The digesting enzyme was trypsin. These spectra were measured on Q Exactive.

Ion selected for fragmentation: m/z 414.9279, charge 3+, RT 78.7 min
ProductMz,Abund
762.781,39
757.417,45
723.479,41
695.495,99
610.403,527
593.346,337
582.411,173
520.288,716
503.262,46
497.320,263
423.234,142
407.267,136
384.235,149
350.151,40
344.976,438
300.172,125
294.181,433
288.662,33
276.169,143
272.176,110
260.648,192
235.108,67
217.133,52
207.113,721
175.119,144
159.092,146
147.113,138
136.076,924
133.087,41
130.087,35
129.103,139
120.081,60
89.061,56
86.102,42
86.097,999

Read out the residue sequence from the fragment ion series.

Neutral mass 1241.762 Da (precursor m/z 414.9279, 3+).

y series, read from the C-terminus, starting from water plus a proton (19.018):
y1 175.119: +156.101 = R
y2 276.169: +101.050 = T
y3 423.234: +147.065 = F
y4 520.288: +97.054 = P
Last y ion to whole peptide (MH+): 722.48 = an unassigned stretch

b-ion ladder, read starting at the N-terminus, from a single proton (1.007):
b 384.235: +383.228 = an unassigned stretch
b 497.320: +113.085 = L/I
b 610.403: +113.083 = L/I

Given the precursor mass, the b ion at 610.403 and the y ion at 520.288 break bonds that are 113.09 apart: L/I

What the steps support is [383.228]LLLPFTR; they leave the rest open. Read L as L or I.

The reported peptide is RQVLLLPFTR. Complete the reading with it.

383.228 Da is RQV, whose residues add up to 383.228.
Peptide mass: 1241.761 Da (calculated).

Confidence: 99%
Fragment assignments:
- imm. L/I, 86.097
- imm. F, 120.081
- y1, 175.119
- y4²⁺, 260.648
- y2, 276.169
- b3, 384.235
- y3, 423.234
- b4, 497.320
- y4-NH3, 503.262
- y4, 520.288
- a5, 582.411
- b5, 610.403